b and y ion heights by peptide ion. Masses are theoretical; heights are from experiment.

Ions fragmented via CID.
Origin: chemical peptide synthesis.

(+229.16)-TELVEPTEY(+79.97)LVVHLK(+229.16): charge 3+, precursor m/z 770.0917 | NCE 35
245.184 -> 2 y2^2
313.713 -> 16 y3^2
331.218 -> 5 b1
363.247 -> 8 y4^2
376.276 -> 100 y1
412.781 -> 6 y5^2
460.260 -> 7 b2
469.323 -> 6 y6^2
489.360 -> 62 y2
573.345 -> 12 b3
590.838 -> 6 y7^2
626.419 -> 65 y3
655.360 -> 31 y8^2
672.413 -> 44 b4
705.883 -> 24 y9^2
725.487 -> 91 y4
754.410 -> 91 y10^2
801.456 -> 82 b5
818.931 -> 7 y11^2
824.556 -> 17 y5
868.465 -> 9 y12^2
898.508 -> 4 b6
910.458 -> 51 b13^2
925.007 -> 7 y13^2
937.640 -> 12 y6
967.000 -> 24 b14^2
989.529 -> 3 y14^2
999.556 -> 12 b7
1128.599 -> 12 b8
1180.669 -> 7 y7
1309.712 -> 5 y8
1371.628 -> 6 b9
1410.760 -> 3 y9
1484.712 -> 4 b10
1583.781 -> 7 b11
1682.849 -> 10 b12

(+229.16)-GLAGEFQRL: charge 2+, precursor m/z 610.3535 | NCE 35
287.192 -> 13 b1
288.203 -> 4 y2
400.276 -> 26 b2
416.262 -> 5 y3
471.313 -> 22 b3
528.334 -> 12 b4
544.806 -> 89 b8^2
563.330 -> 59 y4
657.377 -> 100 b5
692.373 -> 3 y5
749.394 -> 19 y6
804.445 -> 29 b6
820.431 -> 25 y7
932.504 -> 25 b7
933.515 -> 18 y8

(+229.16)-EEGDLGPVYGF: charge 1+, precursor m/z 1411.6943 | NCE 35
488.255 -> 9 b2
545.277 -> 5 b3
582.292 -> 2 y5
639.314 -> 1 y6
660.304 -> 100 b4
752.398 -> 1 y7
773.388 -> 43 b5
830.409 -> 52 b6
927.462 -> 12 b7
1026.531 -> 70 b8
1053.489 -> 2 y10
1189.594 -> 78 b9
1246.615 -> 33 b10